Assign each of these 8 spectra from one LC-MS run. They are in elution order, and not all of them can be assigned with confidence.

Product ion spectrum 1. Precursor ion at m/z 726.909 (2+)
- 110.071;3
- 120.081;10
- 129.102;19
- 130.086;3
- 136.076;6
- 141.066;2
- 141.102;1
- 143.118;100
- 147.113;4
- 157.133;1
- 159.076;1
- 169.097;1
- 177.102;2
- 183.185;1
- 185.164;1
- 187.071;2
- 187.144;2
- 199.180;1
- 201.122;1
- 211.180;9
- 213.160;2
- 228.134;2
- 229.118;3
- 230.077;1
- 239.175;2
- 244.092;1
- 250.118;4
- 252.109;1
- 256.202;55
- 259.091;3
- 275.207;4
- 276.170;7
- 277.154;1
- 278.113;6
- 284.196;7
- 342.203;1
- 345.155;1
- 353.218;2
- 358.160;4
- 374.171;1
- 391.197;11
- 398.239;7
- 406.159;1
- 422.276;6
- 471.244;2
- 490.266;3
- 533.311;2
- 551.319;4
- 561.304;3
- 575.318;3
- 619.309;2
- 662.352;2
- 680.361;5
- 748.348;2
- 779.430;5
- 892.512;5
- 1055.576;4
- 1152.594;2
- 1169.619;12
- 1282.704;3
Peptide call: (cam)-LINYLVEEFKK
Conf.: 90%
Mods: carbamidomethylation on the N-terminus; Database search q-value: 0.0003; Taxon: Escherichia coli
Fragment assignments:
- 110.071;3 (unassigned)
- 120.081;10 (F immonium)
- 129.102;19 (y1-18)
- 130.086;3 (y1-17)
- 136.076;6 (Y immonium)
- 141.066;2 (unassigned)
- 141.102;1 (unassigned)
- 143.118;100 (a1)
- 147.113;4 (y1)
- 157.133;1 (unassigned)
- 159.076;1 (unassigned)
- 169.097;1 (unassigned)
- 177.102;2 (unassigned)
- 183.185;1 (unassigned)
- 185.164;1 (LV-28 internal)
- 187.071;2 (unassigned)
- 187.144;2 (unassigned)
- 199.180;1 (unassigned)
- 201.122;1 (VE-28 internal)
- 211.180;9 (unassigned)
- 213.160;2 (LV internal)
- 228.134;2 (IN internal)
- 229.118;3 (VE internal)
- 230.077;1 (unassigned)
- 239.175;2 (unassigned)
- 244.092;1 (unassigned)
- 250.118;4 (NY-28 internal)
- 252.109;1 (unassigned)
- 256.202;55 (a2)
- 259.091;3 (EE internal)
- 275.207;4 (y2)
- 276.170;7 (FK internal)
- 277.154;1 (YL internal)
- 278.113;6 (NY internal)
- 284.196;7 (b2)
- 342.203;1 (LVE internal)
- 345.155;1 (unassigned)
- 353.218;2 (unassigned)
- 358.160;4 (VEE internal)
- 374.171;1 (unassigned)
- 391.197;11 (INY internal)
- 398.239;7 (b3)
- 406.159;1 (EEF internal)
- 422.276;6 (y3)
- 471.244;2 (LVEE internal)
- 490.266;3 (NYLV internal)
- 533.311;2 (y4-18)
- 551.319;4 (y4)
- 561.304;3 (b4)
- 575.318;3 (unassigned)
- 619.309;2 (unassigned)
- 662.352;2 (y5-18)
- 680.361;5 (y5)
- 748.348;2 (unassigned)
- 779.430;5 (y6)
- 892.512;5 (y7)
- 1055.576;4 (y8)
- 1152.594;2 (y9-17)
- 1169.619;12 (y9)
- 1282.704;3 (y10)

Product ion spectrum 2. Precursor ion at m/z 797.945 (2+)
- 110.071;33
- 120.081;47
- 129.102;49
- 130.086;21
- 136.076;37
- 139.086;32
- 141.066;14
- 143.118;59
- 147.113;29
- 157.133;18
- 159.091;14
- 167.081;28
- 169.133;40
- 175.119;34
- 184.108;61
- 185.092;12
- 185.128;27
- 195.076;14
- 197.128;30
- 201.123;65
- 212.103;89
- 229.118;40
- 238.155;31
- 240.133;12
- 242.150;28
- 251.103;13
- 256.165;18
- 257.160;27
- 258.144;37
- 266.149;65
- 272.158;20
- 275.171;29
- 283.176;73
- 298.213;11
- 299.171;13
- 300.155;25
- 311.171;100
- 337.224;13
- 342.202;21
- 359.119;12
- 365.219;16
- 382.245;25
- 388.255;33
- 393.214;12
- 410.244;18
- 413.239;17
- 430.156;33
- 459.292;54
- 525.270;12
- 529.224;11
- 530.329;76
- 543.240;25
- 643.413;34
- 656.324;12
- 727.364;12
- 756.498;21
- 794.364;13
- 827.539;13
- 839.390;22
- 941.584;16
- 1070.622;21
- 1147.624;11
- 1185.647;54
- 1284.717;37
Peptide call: (cam)-GPVVDENALIAALQK
Conf.: 70%
Fragment assignments:
- 110.071;33 (unassigned)
- 120.081;47 (unassigned)
- 129.102;49 (y1-18)
- 130.086;21 (y1-17)
- 136.076;37 (unassigned)
- 139.086;32 (unassigned)
- 141.066;14 (unassigned)
- 143.118;59 (unassigned)
- 147.113;29 (y1)
- 157.133;18 (AL-28 internal)
- 159.091;14 (unassigned)
- 167.081;28 (unassigned)
- 169.133;40 (PV-28 internal)
- 175.119;34 (unassigned)
- 184.108;61 (a2)
- 185.092;12 (unassigned)
- 185.128;27 (AL internal)
- 195.076;14 (unassigned)
- 197.128;30 (PV internal)
- 201.123;65 (unassigned)
- 212.103;89 (b2)
- 229.118;40 (unassigned)
- 238.155;31 (unassigned)
- 240.133;12 (unassigned)
- 242.150;28 (LQ internal)
- 251.103;13 (unassigned)
- 256.165;18 (IAA internal)
- 257.160;27 (y2-18)
- 258.144;37 (y2-17)
- 266.149;65 (unassigned)
- 272.158;20 (unassigned)
- 275.171;29 (y2)
- 283.176;73 (a3)
- 298.213;11 (ALI internal)
- 299.171;13 (NAL internal)
- 300.155;25 (unassigned)
- 311.171;100 (b3)
- 337.224;13 (unassigned)
- 342.202;21 (unassigned)
- 359.119;12 (DEN internal)
- 365.219;16 (unassigned)
- 382.245;25 (a4)
- 388.255;33 (y3)
- 393.214;12 (unassigned)
- 410.244;18 (b4)
- 413.239;17 (unassigned)
- 430.156;33 (DENA internal)
- 459.292;54 (y4)
- 525.270;12 (b5)
- 529.224;11 (unassigned)
- 530.329;76 (y5)
- 543.240;25 (unassigned)
- 643.413;34 (y6)
- 656.324;12 (unassigned)
- 727.364;12 (unassigned)
- 756.498;21 (y7)
- 794.364;13 (unassigned)
- 827.539;13 (y8)
- 839.390;22 (b8)
- 941.584;16 (y9)
- 1070.622;21 (y10)
- 1147.624;11 (unassigned)
- 1185.647;54 (y11)
- 1284.717;37 (y12)

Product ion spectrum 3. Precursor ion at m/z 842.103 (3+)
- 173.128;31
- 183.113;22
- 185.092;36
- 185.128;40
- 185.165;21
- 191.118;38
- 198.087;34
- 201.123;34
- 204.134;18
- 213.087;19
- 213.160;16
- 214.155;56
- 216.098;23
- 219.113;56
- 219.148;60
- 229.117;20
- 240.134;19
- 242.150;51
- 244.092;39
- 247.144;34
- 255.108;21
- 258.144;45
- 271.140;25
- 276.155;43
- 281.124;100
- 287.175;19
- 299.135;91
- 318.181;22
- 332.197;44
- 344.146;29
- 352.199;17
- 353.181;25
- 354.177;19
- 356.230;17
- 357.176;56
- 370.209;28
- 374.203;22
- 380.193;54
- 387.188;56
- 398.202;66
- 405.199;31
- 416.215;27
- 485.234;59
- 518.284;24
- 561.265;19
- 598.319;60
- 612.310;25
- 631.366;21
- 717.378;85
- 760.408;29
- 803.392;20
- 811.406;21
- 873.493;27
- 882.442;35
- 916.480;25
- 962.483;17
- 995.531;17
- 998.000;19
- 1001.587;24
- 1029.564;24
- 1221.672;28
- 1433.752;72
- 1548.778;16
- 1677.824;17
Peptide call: GGTTVIAFVEDPDGYKIELIEEK with an M+1 precursor
Conf.: 99%
Mods: none; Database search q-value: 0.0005; Taxon: Escherichia coli
Fragment assignments:
- 173.128;31 (unassigned)
- 183.113;22 (unassigned)
- 185.092;36 (unassigned)
- 185.128;40 (unassigned)
- 185.165;21 (unassigned)
- 191.118;38 (unassigned)
- 198.087;34 (b3-18)
- 201.123;34 (unassigned)
- 204.134;18 (unassigned)
- 213.087;19 (unassigned)
- 213.160;16 (unassigned)
- 214.155;56 (unassigned)
- 216.098;23 (b3)
- 219.113;56 (unassigned)
- 219.148;60 (unassigned)
- 229.117;20 (unassigned)
- 240.134;19 (unassigned)
- 242.150;51 (unassigned)
- 244.092;39 (unassigned)
- 247.144;34 (unassigned)
- 255.108;21 (unassigned)
- 258.144;45 (y2-18)
- 271.140;25 (unassigned)
- 276.155;43 (y2)
- 281.124;100 (unassigned)
- 287.175;19 (unassigned)
- 299.135;91 (b4-18)
- 318.181;22 (AFV internal)
- 332.197;44 (IAF internal)
- 344.146;29 (VED internal)
- 352.199;17 (unassigned)
- 353.181;25 (unassigned)
- 354.177;19 (unassigned)
- 356.230;17 (unassigned)
- 357.176;56 (unassigned)
- 370.209;28 (unassigned)
- 374.203;22 (unassigned)
- 380.193;54 (unassigned)
- 387.188;56 (y3-18)
- 398.202;66 (b5-18)
- 405.199;31 (y3)
- 416.215;27 (b5)
- 485.234;59 (unassigned)
- 518.284;24 (y4)
- 561.265;19 (PDGYK internal)
- 598.319;60 (unassigned)
- 612.310;25 (unassigned)
- 631.366;21 (y5)
- 717.378;85 (y12(2+))
- 760.408;29 (y6)
- 803.392;20 (unassigned)
- 811.406;21 (unassigned)
- 873.493;27 (y7)
- 882.442;35 (b17(2+))
- 916.480;25 (unassigned)
- 962.483;17 (y16(2+))
- 995.531;17 (unassigned)
- 998.000;19 (y17(2+))
- 1001.587;24 (y8)
- 1029.564;24 (unassigned)
- 1221.672;28 (y10)
- 1433.752;72 (y12)
- 1548.778;16 (y13)
- 1677.824;17 (y14)

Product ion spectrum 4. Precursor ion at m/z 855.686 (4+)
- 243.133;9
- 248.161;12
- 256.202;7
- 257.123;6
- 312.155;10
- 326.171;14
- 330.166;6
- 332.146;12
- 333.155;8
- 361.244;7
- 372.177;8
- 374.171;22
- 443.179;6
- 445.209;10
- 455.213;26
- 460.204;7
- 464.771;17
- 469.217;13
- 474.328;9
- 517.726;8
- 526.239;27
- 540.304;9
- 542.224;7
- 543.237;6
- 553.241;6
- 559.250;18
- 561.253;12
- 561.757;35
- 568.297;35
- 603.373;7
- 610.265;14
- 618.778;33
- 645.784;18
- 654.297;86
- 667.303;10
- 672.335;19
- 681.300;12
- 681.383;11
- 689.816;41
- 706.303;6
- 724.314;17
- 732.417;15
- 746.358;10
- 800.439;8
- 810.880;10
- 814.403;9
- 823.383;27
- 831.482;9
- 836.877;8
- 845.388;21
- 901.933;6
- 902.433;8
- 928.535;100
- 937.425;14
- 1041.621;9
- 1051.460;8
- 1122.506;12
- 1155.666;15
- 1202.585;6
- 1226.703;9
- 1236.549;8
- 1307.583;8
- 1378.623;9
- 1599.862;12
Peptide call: (cam)-HHQTYVNNANAALESLPEFANLPVEELITK
Conf.: 70%
Fragment assignments:
- 243.133;9 (LE internal)
- 248.161;12 (y2)
- 256.202;7 (unassigned)
- 257.123;6 (ANA internal)
- 312.155;10 (LES-18 internal)
- 326.171;14 (PVE internal)
- 330.166;6 (LES internal)
- 332.146;12 (b2)
- 333.155;8 (FAN internal)
- 361.244;7 (y3)
- 372.177;8 (EEL internal)
- 374.171;22 (PEF internal)
- 443.179;6 (b3-17)
- 445.209;10 (PEFA internal)
- 455.213;26 (PVEE internal)
- 460.204;7 (b3)
- 464.771;17 (y8(2+))
- 469.217;13 (b7(2+))
- 474.328;9 (y4)
- 517.726;8 (b8-17(2+))
- 526.239;27 (b8(2+))
- 540.304;9 (unassigned)
- 542.224;7 (unassigned)
- 543.237;6 (b4-18)
- 553.241;6 (b9-17(2+))
- 559.250;18 (PEFAN internal)
- 561.253;12 (b4)
- 561.757;35 (b9(2+))
- 568.297;35 (PVEEL internal)
- 603.373;7 (y5)
- 610.265;14 (b10-17(2+))
- 618.778;33 (b10(2+))
- 645.784;18 (b11-17(2+))
- 654.297;86 (b11(2+))
- 667.303;10 (unassigned)
- 672.335;19 (PEFANL internal)
- 681.300;12 (b12-17(2+))
- 681.383;11 (PVEELI internal)
- 689.816;41 (b12(2+))
- 706.303;6 (b5-18)
- 724.314;17 (b5)
- 732.417;15 (y6)
- 746.358;10 (b13(2+))
- 800.439;8 (y14(2+))
- 810.880;10 (b14(2+))
- 814.403;9 (unassigned)
- 823.383;27 (b6)
- 831.482;9 (y7)
- 836.877;8 (unassigned)
- 845.388;21 (b15-18(2+))
- 901.933;6 (b16-18(2+))
- 902.433;8 (b16-18(2+) iso1)
- 928.535;100 (y8)
- 937.425;14 (b7)
- 1041.621;9 (y9)
- 1051.460;8 (b8)
- 1122.506;12 (b9)
- 1155.666;15 (y10)
- 1202.585;6 (unassigned)
- 1226.703;9 (y11)
- 1236.549;8 (b10)
- 1307.583;8 (b11)
- 1378.623;9 (b12)
- 1599.862;12 (y14)

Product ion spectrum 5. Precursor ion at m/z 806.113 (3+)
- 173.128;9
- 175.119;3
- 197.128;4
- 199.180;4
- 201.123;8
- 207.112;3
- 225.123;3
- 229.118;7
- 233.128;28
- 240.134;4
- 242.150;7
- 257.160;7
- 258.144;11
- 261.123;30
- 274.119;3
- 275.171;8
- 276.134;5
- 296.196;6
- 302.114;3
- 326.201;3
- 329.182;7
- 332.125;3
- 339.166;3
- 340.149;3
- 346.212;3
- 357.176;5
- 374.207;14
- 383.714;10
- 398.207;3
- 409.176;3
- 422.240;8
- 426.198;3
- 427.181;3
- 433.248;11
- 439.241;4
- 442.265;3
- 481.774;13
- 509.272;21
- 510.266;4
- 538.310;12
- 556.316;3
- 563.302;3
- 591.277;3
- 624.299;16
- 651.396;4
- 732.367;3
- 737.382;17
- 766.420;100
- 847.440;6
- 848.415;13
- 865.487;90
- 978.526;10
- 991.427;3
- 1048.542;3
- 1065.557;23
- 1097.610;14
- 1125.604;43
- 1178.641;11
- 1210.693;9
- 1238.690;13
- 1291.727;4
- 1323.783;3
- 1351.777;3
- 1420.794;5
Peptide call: (cam)-RPQVLDVPYLLSIQLDSFQK
Conf.: 60%
Fragment assignments:
- 173.128;9 (LS-28 internal)
- 175.119;3 (unassigned)
- 197.128;4 (VP internal)
- 199.180;4 (unassigned)
- 201.123;8 (LS internal)
- 207.112;3 (unassigned)
- 225.123;3 (unassigned)
- 229.118;7 (LD internal)
- 233.128;28 (PY-28 internal)
- 240.134;4 (unassigned)
- 242.150;7 (IQ internal)
- 257.160;7 (y2-18)
- 258.144;11 (y2-17)
- 261.123;30 (PY internal)
- 274.119;3 (unassigned)
- 275.171;8 (y2)
- 276.134;5 (FQ internal)
- 296.196;6 (unassigned)
- 302.114;3 (unassigned)
- 326.201;3 (b5(2+))
- 329.182;7 (SIQ internal)
- 332.125;3 (unassigned)
- 339.166;3 (unassigned)
- 340.149;3 (unassigned)
- 346.212;3 (unassigned)
- 357.176;5 (QLD internal)
- 374.207;14 (PYL internal)
- 383.714;10 (b6(2+))
- 398.207;3 (unassigned)
- 409.176;3 (unassigned)
- 422.240;8 (y3)
- 426.198;3 (unassigned)
- 427.181;3 (unassigned)
- 433.248;11 (b7(2+))
- 439.241;4 (b3)
- 442.265;3 (LSIQ internal)
- 481.774;13 (b8(2+))
- 509.272;21 (y4)
- 510.266;4 (unassigned)
- 538.310;12 (b4)
- 556.316;3 (unassigned)
- 563.302;3 (b9(2+))
- 591.277;3 (unassigned)
- 624.299;16 (y5)
- 651.396;4 (b5)
- 732.367;3 (unassigned)
- 737.382;17 (y6)
- 766.420;100 (b6)
- 847.440;6 (unassigned)
- 848.415;13 (y7-17)
- 865.487;90 (b7)
- 978.526;10 (y8)
- 991.427;3 (unassigned)
- 1048.542;3 (unassigned)
- 1065.557;23 (y9)
- 1097.610;14 (a9)
- 1125.604;43 (b9)
- 1178.641;11 (y10)
- 1210.693;9 (a10)
- 1238.690;13 (b10)
- 1291.727;4 (y11)
- 1323.783;3 (a11)
- 1351.777;3 (b11)
- 1420.794;5 (b12-18)

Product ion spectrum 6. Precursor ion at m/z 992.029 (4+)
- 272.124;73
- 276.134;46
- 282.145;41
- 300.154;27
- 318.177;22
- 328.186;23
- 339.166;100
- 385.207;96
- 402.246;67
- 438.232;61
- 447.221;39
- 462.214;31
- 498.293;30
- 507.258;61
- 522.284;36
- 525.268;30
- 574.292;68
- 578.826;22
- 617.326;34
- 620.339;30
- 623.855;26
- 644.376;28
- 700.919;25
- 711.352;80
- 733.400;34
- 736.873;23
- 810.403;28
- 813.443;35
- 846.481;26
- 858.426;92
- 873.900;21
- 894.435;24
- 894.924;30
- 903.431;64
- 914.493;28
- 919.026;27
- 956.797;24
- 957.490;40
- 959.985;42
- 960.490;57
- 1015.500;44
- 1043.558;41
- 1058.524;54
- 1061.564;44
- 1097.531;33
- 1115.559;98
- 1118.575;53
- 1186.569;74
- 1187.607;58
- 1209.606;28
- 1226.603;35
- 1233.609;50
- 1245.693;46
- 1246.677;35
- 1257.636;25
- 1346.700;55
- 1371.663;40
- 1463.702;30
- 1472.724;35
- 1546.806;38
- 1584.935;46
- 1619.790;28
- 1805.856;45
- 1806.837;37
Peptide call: LLIPTGLHQVLNTIAWFQIGEFTNAAGTVFHGDINR with an M+1 precursor
Conf.: 90%
Mods: none; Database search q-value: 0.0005; Taxon: Escherichia coli
Fragment assignments:
- 272.124;73 (unassigned)
- 276.134;46 (unassigned)
- 282.145;41 (IGE-18 internal)
- 300.154;27 (IGE internal)
- 318.177;22 (unassigned)
- 328.186;23 (unassigned)
- 339.166;100 (unassigned)
- 385.207;96 (unassigned)
- 402.246;67 (y3)
- 438.232;61 (unassigned)
- 447.221;39 (IGEF internal)
- 462.214;31 (WFQ internal)
- 498.293;30 (unassigned)
- 507.258;61 (unassigned)
- 522.284;36 (unassigned)
- 525.268;30 (unassigned)
- 574.292;68 (y5)
- 578.826;22 (unassigned)
- 617.326;34 (unassigned)
- 620.339;30 (unassigned)
- 623.855;26 (unassigned)
- 644.376;28 (unassigned)
- 700.919;25 (b13(2+))
- 711.352;80 (y6)
- 733.400;34 (unassigned)
- 736.873;23 (y14(2+))
- 810.403;28 (y15(2+))
- 813.443;35 (unassigned)
- 846.481;26 (unassigned)
- 858.426;92 (y7)
- 873.900;21 (unassigned)
- 894.435;24 (y17-18(2+))
- 894.924;30 (y17-17(2+))
- 903.431;64 (y17(2+))
- 914.493;28 (unassigned)
- 919.026;27 (unassigned)
- 956.797;24 (unassigned)
- 957.490;40 (y8)
- 959.985;42 (y18(2+))
- 960.490;57 (y18(2+) iso1)
- 1015.500;44 (y19-17(2+))
- 1043.558;41 (unassigned)
- 1058.524;54 (y9)
- 1061.564;44 (unassigned)
- 1097.531;33 (y20(2+))
- 1115.559;98 (y10)
- 1118.575;53 (unassigned)
- 1186.569;74 (unassigned)
- 1187.607;58 (unassigned)
- 1209.606;28 (unassigned)
- 1226.603;35 (unassigned)
- 1233.609;50 (unassigned)
- 1245.693;46 (unassigned)
- 1246.677;35 (b22(2+))
- 1257.636;25 (y12)
- 1346.700;55 (unassigned)
- 1371.663;40 (y13)
- 1463.702;30 (unassigned)
- 1472.724;35 (y14)
- 1546.806;38 (unassigned)
- 1584.935;46 (b15)
- 1619.790;28 (y15)
- 1805.856;45 (y17)
- 1806.837;37 (unassigned)

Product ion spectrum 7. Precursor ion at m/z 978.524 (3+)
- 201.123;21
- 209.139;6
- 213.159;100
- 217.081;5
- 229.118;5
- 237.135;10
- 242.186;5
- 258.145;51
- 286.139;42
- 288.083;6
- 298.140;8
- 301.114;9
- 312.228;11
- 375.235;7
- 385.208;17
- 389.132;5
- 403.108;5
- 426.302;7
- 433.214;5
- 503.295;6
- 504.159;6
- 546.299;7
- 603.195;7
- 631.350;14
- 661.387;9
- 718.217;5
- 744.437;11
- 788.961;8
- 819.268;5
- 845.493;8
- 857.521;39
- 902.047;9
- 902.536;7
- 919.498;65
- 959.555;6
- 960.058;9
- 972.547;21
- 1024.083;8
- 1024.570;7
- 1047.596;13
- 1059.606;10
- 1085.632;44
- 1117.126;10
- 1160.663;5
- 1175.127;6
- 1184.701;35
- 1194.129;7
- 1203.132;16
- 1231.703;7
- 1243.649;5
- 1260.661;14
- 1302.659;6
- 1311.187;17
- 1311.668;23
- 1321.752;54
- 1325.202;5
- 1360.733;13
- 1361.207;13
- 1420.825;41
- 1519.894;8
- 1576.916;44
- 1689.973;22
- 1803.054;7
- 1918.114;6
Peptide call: LVVTDGDDAEDLLGVVHVIDLLQQSLR with an M+1 precursor
Conf.: 99%
Mods: none; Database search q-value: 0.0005; Taxon: Escherichia coli
Fragment assignments:
- 201.123;21 (VT internal)
- 209.139;6 (VH-28 internal)
- 213.159;100 (b2)
- 217.081;5 (TD internal)
- 229.118;5 (DL internal)
- 237.135;10 (VH internal)
- 242.186;5 (unassigned)
- 258.145;51 (unassigned)
- 286.139;42 (unassigned)
- 288.083;6 (DGD internal)
- 298.140;8 (unassigned)
- 301.114;9 (unassigned)
- 312.228;11 (b3)
- 375.235;7 (y3)
- 385.208;17 (unassigned)
- 389.132;5 (TDGD internal)
- 403.108;5 (DGDD internal)
- 426.302;7 (unassigned)
- 433.214;5 (unassigned)
- 503.295;6 (y4)
- 504.159;6 (unassigned)
- 546.299;7 (unassigned)
- 603.195;7 (unassigned)
- 631.350;14 (y5)
- 661.387;9 (y11(2+))
- 718.217;5 (unassigned)
- 744.437;11 (y6)
- 788.961;8 (y14(2+))
- 819.268;5 (unassigned)
- 845.493;8 (unassigned)
- 857.521;39 (y7)
- 902.047;9 (y16(2+))
- 902.536;7 (unassigned)
- 919.498;65 (unassigned)
- 959.555;6 (y17(2+))
- 960.058;9 (y17(2+) iso1)
- 972.547;21 (y8)
- 1024.083;8 (y18(2+))
- 1024.570;7 (unassigned)
- 1047.596;13 (unassigned)
- 1059.606;10 (y19(2+))
- 1085.632;44 (y9)
- 1117.126;10 (y20(2+))
- 1160.663;5 (unassigned)
- 1175.127;6 (unassigned)
- 1184.701;35 (y10)
- 1194.129;7 (y22-18(2+))
- 1203.132;16 (y22(2+))
- 1231.703;7 (unassigned)
- 1243.649;5 (unassigned)
- 1260.661;14 (y23(2+))
- 1302.659;6 (y24-17(2+))
- 1311.187;17 (y24(2+))
- 1311.668;23 (unassigned)
- 1321.752;54 (y11)
- 1325.202;5 (unassigned)
- 1360.733;13 (unassigned)
- 1361.207;13 (unassigned)
- 1420.825;41 (y12)
- 1519.894;8 (y13)
- 1576.916;44 (y14)
- 1689.973;22 (unassigned)
- 1803.054;7 (unassigned)
- 1918.114;6 (y17)

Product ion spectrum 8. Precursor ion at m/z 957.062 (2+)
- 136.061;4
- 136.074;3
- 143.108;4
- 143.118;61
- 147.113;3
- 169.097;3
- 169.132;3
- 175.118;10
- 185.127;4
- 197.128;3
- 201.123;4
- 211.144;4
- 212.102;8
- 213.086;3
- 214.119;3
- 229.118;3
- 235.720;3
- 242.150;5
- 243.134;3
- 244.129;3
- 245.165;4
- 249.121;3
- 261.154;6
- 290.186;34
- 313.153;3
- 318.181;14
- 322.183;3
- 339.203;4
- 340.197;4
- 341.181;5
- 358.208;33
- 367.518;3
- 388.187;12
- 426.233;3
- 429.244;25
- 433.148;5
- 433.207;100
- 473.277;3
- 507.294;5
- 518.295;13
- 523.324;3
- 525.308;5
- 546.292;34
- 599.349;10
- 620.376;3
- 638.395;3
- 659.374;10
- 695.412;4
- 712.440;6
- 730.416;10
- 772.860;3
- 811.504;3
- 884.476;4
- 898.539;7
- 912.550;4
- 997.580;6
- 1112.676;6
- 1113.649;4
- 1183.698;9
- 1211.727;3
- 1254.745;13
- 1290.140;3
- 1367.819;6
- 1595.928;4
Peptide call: (cam)-LFDIIAATISVLGIAPNK
Conf.: 75%
Fragment assignments:
- 136.061;4 (unassigned)
- 136.074;3 (unassigned)
- 143.108;4 (unassigned)
- 143.118;61 (a1)
- 147.113;3 (y1)
- 169.097;3 (AP internal)
- 169.132;3 (unassigned)
- 175.118;10 (unassigned)
- 185.127;4 (IA internal)
- 197.128;3 (unassigned)
- 201.123;4 (IS internal)
- 211.144;4 (unassigned)
- 212.102;8 (PN internal)
- 213.086;3 (unassigned)
- 214.119;3 (unassigned)
- 229.118;3 (DI internal)
- 235.720;3 (unassigned)
- 242.150;5 (GIA internal)
- 243.134;3 (unassigned)
- 244.129;3 (y2-17)
- 245.165;4 (unassigned)
- 249.121;3 (unassigned)
- 261.154;6 (y2)
- 290.186;34 (a2)
- 313.153;3 (unassigned)
- 318.181;14 (b2)
- 322.183;3 (unassigned)
- 339.203;4 (GIAP internal)
- 340.197;4 (y3-18)
- 341.181;5 (y3-17)
- 358.208;33 (y3)
- 367.518;3 (unassigned)
- 388.187;12 (unassigned)
- 426.233;3 (unassigned)
- 429.244;25 (y4)
- 433.148;5 (unassigned)
- 433.207;100 (b3)
- 473.277;3 (unassigned)
- 507.294;5 (unassigned)
- 518.295;13 (a4)
- 523.324;3 (unassigned)
- 525.308;5 (y5-17)
- 546.292;34 (b4)
- 599.349;10 (y6)
- 620.376;3 (unassigned)
- 638.395;3 (unassigned)
- 659.374;10 (b5)
- 695.412;4 (y7-17)
- 712.440;6 (y7)
- 730.416;10 (b6)
- 772.860;3 (unassigned)
- 811.504;3 (y8)
- 884.476;4 (b8-18)
- 898.539;7 (y9)
- 912.550;4 (unassigned)
- 997.580;6 (b9-18)
- 1112.676;6 (y11)
- 1113.649;4 (unassigned)
- 1183.698;9 (y12)
- 1211.727;3 (unassigned)
- 1254.745;13 (y13)
- 1290.140;3 (unassigned)
- 1367.819;6 (y14)
- 1595.928;4 (y16)

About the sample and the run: Sample organism: Escherichia coli. Protein digestion was performed with trypsin. Instrument used: Q Exactive. Fragmentation used: HCD.